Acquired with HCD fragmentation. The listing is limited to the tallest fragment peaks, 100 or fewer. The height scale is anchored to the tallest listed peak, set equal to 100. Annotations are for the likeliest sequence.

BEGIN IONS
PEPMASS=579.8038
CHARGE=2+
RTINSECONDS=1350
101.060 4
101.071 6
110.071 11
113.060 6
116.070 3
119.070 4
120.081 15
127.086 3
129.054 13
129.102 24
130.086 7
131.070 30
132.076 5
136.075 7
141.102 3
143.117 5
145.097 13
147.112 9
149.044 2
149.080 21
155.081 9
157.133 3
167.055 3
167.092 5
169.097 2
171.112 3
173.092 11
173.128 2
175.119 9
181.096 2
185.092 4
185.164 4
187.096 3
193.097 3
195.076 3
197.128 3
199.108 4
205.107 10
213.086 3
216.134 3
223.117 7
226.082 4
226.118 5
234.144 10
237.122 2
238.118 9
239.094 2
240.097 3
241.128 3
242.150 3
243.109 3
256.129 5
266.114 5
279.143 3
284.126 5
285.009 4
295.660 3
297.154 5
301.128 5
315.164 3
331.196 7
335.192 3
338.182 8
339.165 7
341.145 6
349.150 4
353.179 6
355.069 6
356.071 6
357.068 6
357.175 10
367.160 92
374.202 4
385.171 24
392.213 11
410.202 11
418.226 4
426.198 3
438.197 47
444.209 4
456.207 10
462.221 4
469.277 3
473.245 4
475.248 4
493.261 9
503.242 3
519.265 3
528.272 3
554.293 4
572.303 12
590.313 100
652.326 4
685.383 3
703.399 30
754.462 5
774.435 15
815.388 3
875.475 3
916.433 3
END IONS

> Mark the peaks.
101.071: imm. Q
129.102: y1-H2O
130.086: y1-NH3
145.097: int TA-CO
147.112: y1
155.081: int TA-H2O
171.112: int PT-CO
173.092: int TA
181.096: int PT-H2O
185.092: a2
195.076: b2-H2O
199.108: int PT
213.086: b2
216.134: y2-H2O
234.144: y2
256.129: a3
266.114: b3-H2O
284.126: b3
295.660: y6++
335.192: y3
357.175: a4
367.160: b4-H2O
374.202: y4-H2O
385.171: b4
392.213: y4
438.197: b5-H2O
444.209: int PTGTS
456.207: b5
475.248: y5-H2O
493.261: y5
572.303: y6-H2O
590.313: y6
685.383: y7-H2O
703.399: y7
774.435: y8
875.475: y9

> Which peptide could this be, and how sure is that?
[-17.0265]-QTATALPTGTSK
ID confidence: 99%

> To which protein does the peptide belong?
E3 ubiquitin-protein ligase SIAH1 (SIAH1, Q8IUQ4), residues 4 to 15.